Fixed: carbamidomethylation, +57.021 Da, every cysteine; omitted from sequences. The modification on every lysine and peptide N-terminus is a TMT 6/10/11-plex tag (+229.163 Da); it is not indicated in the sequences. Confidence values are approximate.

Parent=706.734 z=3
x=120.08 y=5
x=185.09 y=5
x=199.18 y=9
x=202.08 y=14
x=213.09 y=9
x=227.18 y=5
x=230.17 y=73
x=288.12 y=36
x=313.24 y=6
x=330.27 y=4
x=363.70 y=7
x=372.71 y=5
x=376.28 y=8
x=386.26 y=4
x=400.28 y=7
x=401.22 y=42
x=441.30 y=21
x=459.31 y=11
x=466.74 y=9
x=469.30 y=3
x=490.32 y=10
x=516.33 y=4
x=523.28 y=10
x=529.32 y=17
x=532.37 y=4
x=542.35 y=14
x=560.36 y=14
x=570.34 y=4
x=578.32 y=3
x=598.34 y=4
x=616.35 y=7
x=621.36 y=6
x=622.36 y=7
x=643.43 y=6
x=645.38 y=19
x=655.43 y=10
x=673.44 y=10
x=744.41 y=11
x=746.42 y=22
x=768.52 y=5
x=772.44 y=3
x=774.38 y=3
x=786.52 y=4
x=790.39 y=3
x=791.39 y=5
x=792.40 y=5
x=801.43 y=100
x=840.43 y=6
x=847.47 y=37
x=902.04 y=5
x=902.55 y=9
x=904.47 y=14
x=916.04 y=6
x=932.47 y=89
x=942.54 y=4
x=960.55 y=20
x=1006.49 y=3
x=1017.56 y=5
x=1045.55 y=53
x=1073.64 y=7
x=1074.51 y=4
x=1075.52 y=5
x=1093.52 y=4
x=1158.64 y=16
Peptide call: GIESQGMLLLTTKPDG [99%]
Mods: only the fixed ones | Theoretical neutral mass: 2117.1808 Da | Explained intensity: 74%
Explained peaks:
x=120.08 y=5 "n/a"
x=185.09 y=5 "int(PD-CO)"
x=199.18 y=9 "int(LL-CO)"
x=202.08 y=14 "n/a"
x=213.09 y=9 "int(PD)"
x=227.18 y=5 "int(LL)"
x=230.17 y=73 "intact tag"
x=288.12 y=36 "y3"
x=313.24 y=6 "n/a"
x=330.27 y=4 "n/a"
x=363.70 y=7 "n/a"
x=372.71 y=5 "n/a"
x=376.28 y=8 "n/a"
x=386.26 y=4 "n/a"
x=400.28 y=7 "b2"
x=401.22 y=42 "n/a"
x=441.30 y=21 "int(TK-H2O)"
x=459.31 y=11 "int(TK)"
x=466.74 y=9 "n/a"
x=469.30 y=3 "n/a"
x=490.32 y=10 "n/a"
x=516.33 y=4 "n/a"
x=523.28 y=10 "n/a"
x=529.32 y=17 "b3"
x=532.37 y=4 "n/a"
x=542.35 y=14 "int(TTK-H2O)"
x=560.36 y=14 "int(TTK)"
x=570.34 y=4 "int(KPD)"
x=578.32 y=3 "n/a"
x=598.34 y=4 "b4-H2O"
x=616.35 y=7 "b4"
x=621.36 y=6 "n/a"
x=622.36 y=7 "n/a"
x=643.43 y=6 "n/a"
x=645.38 y=19 "y4"
x=655.43 y=10 "n/a"
x=673.44 y=10 "int(LTTK)"
x=744.41 y=11 "b5"
x=746.42 y=22 "y5"
x=768.52 y=5 "n/a"
x=772.44 y=3 "n/a"
x=774.38 y=3 "n/a"
x=786.52 y=4 "n/a"
x=790.39 y=3 "n/a"
x=791.39 y=5 "n/a"
x=792.40 y=5 "n/a"
x=801.43 y=100 "b6"
x=840.43 y=6 "n/a"
x=847.47 y=37 "y6"
x=902.04 y=5 "n/a"
x=902.55 y=9 "n/a"
x=904.47 y=14 "a7"
x=916.04 y=6 "b13 2+"
x=932.47 y=89 "b7"
x=942.54 y=4 "y7-H2O"
x=960.55 y=20 "y7"
x=1006.49 y=3 "n/a"
x=1017.56 y=5 "a8"
x=1045.55 y=53 "b8"
x=1073.64 y=7 "y8"
x=1074.51 y=4 "n/a"
x=1075.52 y=5 "n/a"
x=1093.52 y=4 "n/a"
x=1158.64 y=16 "b9"

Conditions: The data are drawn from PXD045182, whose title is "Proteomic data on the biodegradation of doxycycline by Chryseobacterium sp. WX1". Derived from Chryseobacterium sp. P567. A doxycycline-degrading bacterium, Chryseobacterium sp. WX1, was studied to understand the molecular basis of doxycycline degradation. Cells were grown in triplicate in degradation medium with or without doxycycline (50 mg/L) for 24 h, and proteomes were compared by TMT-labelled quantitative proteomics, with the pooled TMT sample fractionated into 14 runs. The sample: strain: WX1; material: cells; time: 24 h; medium: doxycycline degradation medium. Digestion was done with trypsin. Fragment spectra were generated by HCD and measured on Orbitrap Exploris 480.